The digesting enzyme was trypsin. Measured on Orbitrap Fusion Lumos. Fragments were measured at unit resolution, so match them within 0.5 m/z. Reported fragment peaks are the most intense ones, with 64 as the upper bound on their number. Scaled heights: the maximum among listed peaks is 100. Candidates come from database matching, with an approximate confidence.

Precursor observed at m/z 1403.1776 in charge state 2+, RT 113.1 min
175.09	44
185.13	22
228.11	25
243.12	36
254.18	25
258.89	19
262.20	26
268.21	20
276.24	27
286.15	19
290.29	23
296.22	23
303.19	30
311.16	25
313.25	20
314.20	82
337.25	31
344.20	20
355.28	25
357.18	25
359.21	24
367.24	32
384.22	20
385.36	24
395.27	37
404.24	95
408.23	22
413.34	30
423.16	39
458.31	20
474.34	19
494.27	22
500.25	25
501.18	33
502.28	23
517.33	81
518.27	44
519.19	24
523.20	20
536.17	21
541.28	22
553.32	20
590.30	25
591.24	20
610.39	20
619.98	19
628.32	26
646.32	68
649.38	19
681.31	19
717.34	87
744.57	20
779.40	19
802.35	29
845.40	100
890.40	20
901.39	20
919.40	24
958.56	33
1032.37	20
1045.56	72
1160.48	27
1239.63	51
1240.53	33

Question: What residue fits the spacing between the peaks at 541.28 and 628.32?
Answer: Observed 87.04, residue mass 87.03, matched to serine (S).

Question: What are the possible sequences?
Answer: ELAVQSANSTNSQSDLDSIQAEITQR
Match probability: 99%

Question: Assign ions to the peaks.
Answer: y1 = 175.09, y2 = 303.19, y3 = 404.24, y4 = 517.33, y5 = 646.32, y6 = 717.34, y7 = 845.40, y8 = 958.56, y9 = 1045.56, y10 = 1160.48, y14(2+) = 802.35, b2 = 243.12, b3 = 314.20, b4 = 413.34, b5 = 541.28, b6 = 628.32, y4-NH3 = 500.25, b3-H2O = 296.22, b4-H2O = 395.27, b5-H2O = 523.20, b6-H2O = 610.39, b7-H2O = 681.31, a3 or y2-NH3 = 286.15

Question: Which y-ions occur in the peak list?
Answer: y1, y2, y3, y4, y5, y6, y7, y8, y9, y10 and y14.

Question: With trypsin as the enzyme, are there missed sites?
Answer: No, none.

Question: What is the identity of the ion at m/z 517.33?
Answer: Peak m/z 517.33 -> y4: the last 4 residues (ITQR), charge 1+.

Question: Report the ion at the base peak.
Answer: That's y7 at m/z 845.40, in other words the last 7 residues (QAEITQR), charge 1+.